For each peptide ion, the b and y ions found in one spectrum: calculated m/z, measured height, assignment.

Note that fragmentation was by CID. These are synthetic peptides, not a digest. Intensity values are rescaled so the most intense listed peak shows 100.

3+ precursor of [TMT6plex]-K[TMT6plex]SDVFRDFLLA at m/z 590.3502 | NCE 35
203.139 4 y2
294.218 6 b1++
395.247 100 b3++
444.781 9 b4++
518.316 9 b5++
653.880 21 b7++
727.414 32 b8++
734.420 2 y6
783.956 91 b9++
789.487 6 b3
840.498 19 b10++
881.488 4 y7
980.556 38 y8
1182.615 4 y10

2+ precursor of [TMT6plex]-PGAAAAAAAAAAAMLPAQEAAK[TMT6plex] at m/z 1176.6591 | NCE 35
376.276 7 y1
384.244 1 b2
447.313 4 y2
455.282 5 b3
518.350 5 y3
526.319 9 b4
597.356 12 b5
647.393 4 y4
668.393 18 b6
700.892 2 y12++
739.430 19 b7
771.929 2 y14++
775.451 5 y5
810.467 24 b8
846.488 3 y6
878.485 2 y17++
881.504 32 b9
914.003 2 y18++
943.541 100 y7
949.522 2 y19++
952.541 38 b10
985.041 2 y20++
1013.551 4 y21++
1023.578 41 b11
1056.625 31 y8
1094.616 51 b12
1165.653 4 b13
1187.666 18 y9
1258.703 30 y10
1296.693 31 b14
1329.740 28 y11
1400.777 20 y12
1409.777 35 b15
1471.814 17 y13
1542.851 14 y14
1577.867 1 b17
1613.888 10 y15
1684.925 7 y16
1705.926 1 b18
1755.963 4 y17
1827.000 3 y18
1834.968 3 b19
1898.037 2 y19
1906.005 1 b20
1977.042 6 b21

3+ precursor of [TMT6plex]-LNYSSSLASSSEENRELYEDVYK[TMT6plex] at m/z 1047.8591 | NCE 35
343.254 6 b1
376.276 16 y1
377.221 1 y4++
457.297 6 b2
523.274 1 y6++
539.339 9 y2
579.816 1 y7++
620.361 6 b3
638.407 47 y3
707.393 5 b4
753.434 12 y4
779.409 21 y10++
794.425 4 b5
843.930 11 y11++
881.457 11 b6
882.477 10 y5
908.452 4 y12++
927.955 5 b15++
951.968 6 y13++
992.477 19 b16++
994.541 89 b7
995.484 20 y14++
1039.000 12 y15++
1049.019 1 b17++
1065.578 8 b8
1074.518 6 y16++
1131.060 15 y17++
1152.610 6 b9
1158.624 7 y7
1174.576 8 y18++
1195.072 23 b19++
1218.092 5 y19++
1239.642 18 b10
1252.585 100 b20++
1261.608 15 y20++
1287.667 6 y8
1302.119 13 b21++
1326.674 2 b11
1343.140 14 y21++
1383.651 16 b22++
1400.161 28 y22++
1443.768 4 y9
1455.716 6 b12
1557.811 4 y10
1584.759 11 b13
1698.802 2 b14
1983.946 1 b16